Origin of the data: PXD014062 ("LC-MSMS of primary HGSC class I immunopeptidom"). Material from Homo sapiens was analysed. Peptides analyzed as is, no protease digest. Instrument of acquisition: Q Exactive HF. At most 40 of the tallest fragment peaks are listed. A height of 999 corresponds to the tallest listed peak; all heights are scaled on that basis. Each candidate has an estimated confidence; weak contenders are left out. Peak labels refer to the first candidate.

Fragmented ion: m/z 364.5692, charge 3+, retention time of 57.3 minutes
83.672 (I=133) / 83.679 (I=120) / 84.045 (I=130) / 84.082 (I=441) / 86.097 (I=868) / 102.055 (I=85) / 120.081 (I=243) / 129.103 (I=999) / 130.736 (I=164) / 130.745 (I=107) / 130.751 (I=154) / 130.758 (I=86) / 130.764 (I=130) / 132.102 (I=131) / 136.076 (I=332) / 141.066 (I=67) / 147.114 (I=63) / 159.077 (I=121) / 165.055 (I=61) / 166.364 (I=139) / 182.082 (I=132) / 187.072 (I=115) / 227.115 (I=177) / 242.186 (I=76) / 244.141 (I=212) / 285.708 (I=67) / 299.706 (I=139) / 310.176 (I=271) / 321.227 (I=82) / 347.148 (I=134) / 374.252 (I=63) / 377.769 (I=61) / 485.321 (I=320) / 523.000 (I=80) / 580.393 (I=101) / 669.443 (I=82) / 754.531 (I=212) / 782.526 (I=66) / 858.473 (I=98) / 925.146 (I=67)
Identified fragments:
imm(K-17) 84.082
imm(L/I) 86.097
imm(Y) 136.076
y1 182.082
b2-17 227.115
b2 244.141
b5^2 299.706
y2 310.176
b4 485.321
b5-18 580.393
b6 669.443
a7 754.531
b7 782.526
Top hit: SRLKLAIKY
Certainty: 50%
Also possible: SRIKLAIKY (50%)
Leucine and isoleucine cannot be told apart here.
Observed mass: 1090.686 Da